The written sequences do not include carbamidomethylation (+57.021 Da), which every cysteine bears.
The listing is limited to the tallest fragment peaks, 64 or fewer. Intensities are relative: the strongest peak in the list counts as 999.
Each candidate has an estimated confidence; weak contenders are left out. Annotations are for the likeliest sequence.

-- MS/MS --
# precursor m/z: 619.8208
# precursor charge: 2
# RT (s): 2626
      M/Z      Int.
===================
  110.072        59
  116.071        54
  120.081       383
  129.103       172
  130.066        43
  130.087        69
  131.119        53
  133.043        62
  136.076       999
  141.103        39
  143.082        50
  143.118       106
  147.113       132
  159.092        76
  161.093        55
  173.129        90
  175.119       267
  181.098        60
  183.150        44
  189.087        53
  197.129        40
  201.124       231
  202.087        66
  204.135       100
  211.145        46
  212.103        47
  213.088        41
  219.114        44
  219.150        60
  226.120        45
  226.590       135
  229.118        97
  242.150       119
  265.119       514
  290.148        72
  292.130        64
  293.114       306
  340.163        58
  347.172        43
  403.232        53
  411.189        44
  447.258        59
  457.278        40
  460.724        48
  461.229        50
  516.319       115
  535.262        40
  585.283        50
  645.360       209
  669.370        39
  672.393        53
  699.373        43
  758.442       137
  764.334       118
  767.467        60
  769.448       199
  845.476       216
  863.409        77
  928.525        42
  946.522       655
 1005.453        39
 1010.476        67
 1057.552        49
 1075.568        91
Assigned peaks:
y1: 175.119
y2: 290.148
y3: 403.232
y4: 516.319
y5: 645.360
y6: 758.442
y7: 845.476
y8: 946.522
y9: 1075.568
b2: 293.114
y8-H2O: 928.525
y9-H2O: 1057.552
a2: 265.119
internal TS-CO: 161.093
internal SL-CO: 173.129
internal TS: 189.087
internal SL: 201.124
internal LD: 229.118
Y immonium: 136.076
Plausible peptides: {"YETSLELLDR": "confident"}
Modifications: none | Mass error: +6.5 ppm | Bonds covered: 9 of 9 | Precursor neutral mass: 1237.627 Da | Order not shown by the fragments: none

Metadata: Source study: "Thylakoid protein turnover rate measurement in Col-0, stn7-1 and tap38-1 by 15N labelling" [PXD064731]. The sample material stems from Arabidopsis thaliana. Sample conditions: strain: Col-0; genotype: wild type; treatment: 15N metabolic labelling. Peptides were generated by digestion with trypsin. Fragmentation: HCD; instrument: Orbitrap Exploris 240.